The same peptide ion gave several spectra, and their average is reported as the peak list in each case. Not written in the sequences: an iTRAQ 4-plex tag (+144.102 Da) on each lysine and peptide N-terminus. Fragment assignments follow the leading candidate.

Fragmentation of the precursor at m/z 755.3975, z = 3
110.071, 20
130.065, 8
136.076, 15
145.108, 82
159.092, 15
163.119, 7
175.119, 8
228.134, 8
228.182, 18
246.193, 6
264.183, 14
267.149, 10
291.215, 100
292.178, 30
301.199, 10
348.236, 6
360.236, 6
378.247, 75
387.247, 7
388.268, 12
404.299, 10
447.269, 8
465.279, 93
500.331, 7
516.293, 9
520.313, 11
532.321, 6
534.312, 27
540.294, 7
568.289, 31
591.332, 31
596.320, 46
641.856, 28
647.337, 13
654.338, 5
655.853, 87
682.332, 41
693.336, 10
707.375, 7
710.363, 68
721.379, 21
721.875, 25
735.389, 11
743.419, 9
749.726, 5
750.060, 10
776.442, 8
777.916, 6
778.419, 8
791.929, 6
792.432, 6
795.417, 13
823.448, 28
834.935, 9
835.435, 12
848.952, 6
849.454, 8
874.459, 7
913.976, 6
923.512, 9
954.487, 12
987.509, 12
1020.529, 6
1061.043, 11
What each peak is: 291.215 -> y1; 378.247 -> y2; 465.279 -> y3; 596.320 -> y4; 710.363 -> y5; 823.448 -> y6; 954.487 -> y7; 735.389 -> y10++; 791.929 -> y11++; 848.952 -> y12++; 292.178 -> b1; 568.289 -> b3; 682.332 -> b4; 795.417 -> b5; 534.312 -> b6++; 591.332 -> b7++; 655.853 -> b8++; 721.379 -> b9++; 777.916 -> b10++; 834.935 -> b11++; 360.236 -> y2-H2O; 447.269 -> y3-H2O; 693.336 -> y5-NH3; 647.337 -> b8-NH3++; 264.183 -> a1; 540.294 -> a3; 654.338 -> a4; 749.726 -> p-NH3+++; 228.134 -> int(NI); 387.247 -> int(KN); 500.331 -> int(NIK); 516.293 -> int(KNE); 145.108 -> whole tag; 721.875 -> b9++ iso1; 750.060 -> p-NH3+++ iso1; 778.419 -> b10++ iso1; 792.432 -> y11++ iso1; 835.435 -> b11++ iso1; 849.454 -> y12++ iso1
Top candidate: FFENIKNEMINMSSK
Certainty: confident
Modifications: only the fixed ones | Chemical formula: C92[13C]9H162N23[15N]3O28S2 | Explained intensity: 79% | Order taken from the database: F2-E3

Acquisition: Species sampled: Plasmodium falciparum. The peptide ions were fragmented by HCD.